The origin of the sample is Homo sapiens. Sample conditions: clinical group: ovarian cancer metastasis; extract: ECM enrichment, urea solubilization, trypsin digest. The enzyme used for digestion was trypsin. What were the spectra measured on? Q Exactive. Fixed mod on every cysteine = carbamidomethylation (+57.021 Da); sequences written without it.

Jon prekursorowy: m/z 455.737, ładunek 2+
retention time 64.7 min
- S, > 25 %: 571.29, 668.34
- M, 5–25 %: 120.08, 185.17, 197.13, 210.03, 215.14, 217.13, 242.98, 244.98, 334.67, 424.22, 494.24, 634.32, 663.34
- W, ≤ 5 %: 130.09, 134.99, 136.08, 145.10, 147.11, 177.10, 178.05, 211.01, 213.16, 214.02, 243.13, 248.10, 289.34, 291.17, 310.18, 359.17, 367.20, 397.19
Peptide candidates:
1) ELPFGGYK | very strong
Elemental formula: C44H63N9O12 | Species: Homo sapiens | Observed mass: 909.459 Da | Specificity: one end was not made by the enzyme | Order not shown by the fragments: E1-L2
Marked peaks:
y(1): 147.11
y(2): 310.18
y(3): 367.20
y(4): 424.22
y(5): 571.29
y(6): 668.34
y(6)^2+: 334.67
b(2): 243.13
y(1)-NH3: 130.09
a(2): 215.14
int. PFGG: 359.17
imm F: 120.08
imm Y: 136.08